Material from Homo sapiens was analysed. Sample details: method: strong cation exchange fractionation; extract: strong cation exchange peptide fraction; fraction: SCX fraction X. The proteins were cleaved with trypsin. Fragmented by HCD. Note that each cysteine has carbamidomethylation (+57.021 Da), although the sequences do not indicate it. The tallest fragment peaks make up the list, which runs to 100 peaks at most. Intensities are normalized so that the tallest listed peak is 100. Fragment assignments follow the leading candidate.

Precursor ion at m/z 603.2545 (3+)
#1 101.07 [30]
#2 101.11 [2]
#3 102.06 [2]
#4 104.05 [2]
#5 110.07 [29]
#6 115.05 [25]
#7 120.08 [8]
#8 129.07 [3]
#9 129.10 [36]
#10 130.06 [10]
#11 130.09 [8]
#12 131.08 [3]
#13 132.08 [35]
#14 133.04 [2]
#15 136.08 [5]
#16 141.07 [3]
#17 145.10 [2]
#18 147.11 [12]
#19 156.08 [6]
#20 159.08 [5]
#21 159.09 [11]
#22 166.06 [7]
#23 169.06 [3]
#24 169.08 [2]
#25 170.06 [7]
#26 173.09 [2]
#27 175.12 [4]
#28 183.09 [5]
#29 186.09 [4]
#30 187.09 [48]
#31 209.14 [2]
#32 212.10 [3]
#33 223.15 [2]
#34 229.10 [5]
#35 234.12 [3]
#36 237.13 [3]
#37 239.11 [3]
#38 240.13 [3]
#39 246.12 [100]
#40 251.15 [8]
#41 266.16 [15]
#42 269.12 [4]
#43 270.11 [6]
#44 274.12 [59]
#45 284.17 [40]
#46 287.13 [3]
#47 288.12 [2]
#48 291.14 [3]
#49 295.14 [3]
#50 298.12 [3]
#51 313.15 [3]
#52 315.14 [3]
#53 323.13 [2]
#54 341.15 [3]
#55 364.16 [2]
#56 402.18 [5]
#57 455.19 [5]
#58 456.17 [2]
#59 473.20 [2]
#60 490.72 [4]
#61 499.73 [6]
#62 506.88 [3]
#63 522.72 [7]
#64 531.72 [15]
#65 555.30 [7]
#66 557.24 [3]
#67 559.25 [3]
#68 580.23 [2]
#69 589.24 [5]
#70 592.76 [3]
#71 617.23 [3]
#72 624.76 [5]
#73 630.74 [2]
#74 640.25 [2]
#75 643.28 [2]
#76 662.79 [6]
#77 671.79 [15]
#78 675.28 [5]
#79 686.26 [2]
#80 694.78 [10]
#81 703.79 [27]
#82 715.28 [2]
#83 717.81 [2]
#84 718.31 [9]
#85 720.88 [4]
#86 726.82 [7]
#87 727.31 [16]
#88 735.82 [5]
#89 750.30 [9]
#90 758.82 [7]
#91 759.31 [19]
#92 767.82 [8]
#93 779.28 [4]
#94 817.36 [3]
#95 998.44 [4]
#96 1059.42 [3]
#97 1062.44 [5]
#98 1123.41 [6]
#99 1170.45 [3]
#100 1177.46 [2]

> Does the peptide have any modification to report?
Yes, it has oxidation on M11.

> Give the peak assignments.
- 147.11: y1
- 284.17: y2
- 555.30: y4
- 817.36: y6
- 1062.44: y9
- 531.72: y9++
- 1177.46: y10
- 589.24: y10++
- 624.76: y11++
- 675.28: y12++
- 703.79: y13++
- 767.82: y14++
- 274.12: b2
- 402.18: b3
- 129.10: y1-H2O
- 130.09: y1-NH3
- 266.16: y2-H2O
- 998.44: y9-CH4SO
- 499.73: y9-CH4SO++
- 522.72: y9-H2O++
- 557.24: y10-CH4SO++
- 580.23: y10-H2O++
- 592.76: y11-CH4SO++
- 643.28: y12-CH4SO++
- 671.79: y13-CH4SO++
- 694.78: y13-H2O++
- 735.82: y14-CH4SO++
- 758.82: y14-H2O++
- 759.31: y14-NH3++
- 246.12: a2
- 115.05: int. GG
- 131.08: int. GT-CO
- 141.07: int. GT-H2O
- 145.10: int. TA-CO
- 159.08: int. GT
- 173.09: int. TA
- 186.09: int. QG
- 269.12: int. QGT-H2O
- 270.11: int. TAD-H2O
- 287.13: int. QGT
- 288.12: int. TAD
- 315.14: int. WQ
- 101.07: Q immonium
- 101.11: K immonium
- 104.05: M immonium
- 110.07: H immonium
- 159.09: W immonium

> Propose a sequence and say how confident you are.
1. SWQGTADGGMM[Oxidation]DRDHK [probable, 85%]
2. SWQGTADGGM[Oxidation]MDRDHK [outside chance, 10%]
The doubt is over which residue is modified.

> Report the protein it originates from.
Scaffold attachment factor B1 (SAFB, Q15424), residues 832 to 847.

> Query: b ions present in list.
b2 and b3.

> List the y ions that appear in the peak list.
y1, y2, y4, y6, y9, y10, y11, y12, y13 and y14.